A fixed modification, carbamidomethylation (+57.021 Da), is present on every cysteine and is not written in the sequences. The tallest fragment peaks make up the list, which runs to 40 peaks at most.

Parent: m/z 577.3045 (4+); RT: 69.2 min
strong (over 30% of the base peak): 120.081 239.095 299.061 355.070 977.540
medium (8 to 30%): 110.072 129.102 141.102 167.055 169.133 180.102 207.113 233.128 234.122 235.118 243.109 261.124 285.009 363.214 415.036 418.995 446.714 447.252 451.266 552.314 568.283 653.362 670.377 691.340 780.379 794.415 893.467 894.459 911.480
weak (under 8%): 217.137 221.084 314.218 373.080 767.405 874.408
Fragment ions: 110.072 imm H, 120.081 imm F, 314.218 a2, 363.214 internal-PHK, 447.252 y11^3, 451.266 y3, 552.314 y4, 653.362 y5, 670.377 y11^2, 691.340 b5, 767.405 y6, 977.540 y8
Sequence: K[GG]VSFDFEPHKPINTTLYR
Certainty: high
Not ruled out: n/a
PTMs: a diglycine remnant of ubiquitin on K1
Chemical formula: C106H160N28O30
Monoisotopic mass: 2305.1855 Da
Mass error: +1.5 ppm
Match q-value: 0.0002
Neutral mass: 2305.189 Da

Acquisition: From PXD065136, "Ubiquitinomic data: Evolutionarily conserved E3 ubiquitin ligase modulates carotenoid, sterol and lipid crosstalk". Origin (species): Phaffia rhodozyma. Proteins were extracted from 12 h cultures in urea buffer, alkylated with iodoacetamide, digested with trypsin and desalted on C18. K-ε-GG peptides were enriched by antibody. Analysis used nanoLC C18 on a Q Exactive HF-X in positive mode, DDA top20 with HCD. Sample conditions: strain: CBS 6938; genotype: wild type; material: cells; time: 12 h culture; extract: K-ε-GG ubiquitin remnant peptide enrichment. The peptides come from proteins digested with trypsin. Fragmentation by HCD; spectra measured on Q Exactive HF-X.